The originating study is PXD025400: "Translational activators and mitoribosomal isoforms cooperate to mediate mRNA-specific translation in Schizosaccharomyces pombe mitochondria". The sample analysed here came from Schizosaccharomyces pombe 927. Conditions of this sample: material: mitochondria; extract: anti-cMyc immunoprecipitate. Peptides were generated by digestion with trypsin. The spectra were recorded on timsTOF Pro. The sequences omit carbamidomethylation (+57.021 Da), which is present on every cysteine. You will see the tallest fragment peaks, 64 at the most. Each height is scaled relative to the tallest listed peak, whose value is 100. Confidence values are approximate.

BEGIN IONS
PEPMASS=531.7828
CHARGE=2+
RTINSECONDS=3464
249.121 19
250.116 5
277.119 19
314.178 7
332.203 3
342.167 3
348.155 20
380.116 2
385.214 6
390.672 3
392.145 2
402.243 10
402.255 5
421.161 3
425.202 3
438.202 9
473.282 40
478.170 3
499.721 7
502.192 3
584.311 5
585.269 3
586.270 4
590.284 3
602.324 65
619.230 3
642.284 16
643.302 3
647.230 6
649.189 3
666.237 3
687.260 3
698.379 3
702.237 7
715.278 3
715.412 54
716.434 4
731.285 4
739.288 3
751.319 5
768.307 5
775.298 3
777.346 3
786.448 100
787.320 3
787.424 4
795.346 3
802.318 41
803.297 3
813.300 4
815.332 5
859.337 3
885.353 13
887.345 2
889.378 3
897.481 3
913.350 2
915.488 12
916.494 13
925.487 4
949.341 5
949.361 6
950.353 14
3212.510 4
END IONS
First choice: FEALEAAGVR
Reliability: 99%
Modified residues: none | Error: +0.5 ppm | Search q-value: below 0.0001 | Protein's organism: Schizosaccharomyces pombe | Observed mass: 1061.551 Da
Annotation:
| m/z | ion |
|---|---|
| 249.121 | a2 |
| 277.119 | b2 |
| 314.178 | y3-NH3 |
| 348.155 | b3 |
| 385.214 | y4-NH3 |
| 402.243 | y4 |
| 473.282 | y5 |
| 584.311 | y6-H2O |
| 590.284 | b5 |
| 602.324 | y6 |
| 643.302 | b6-H2O |
| 698.379 | y7-NH3 |
| 715.412 | y7 |
| 786.448 | y8 |
| 897.481 | y9-H2O |
| 915.488 | y9 |
| 916.494 | y9+i |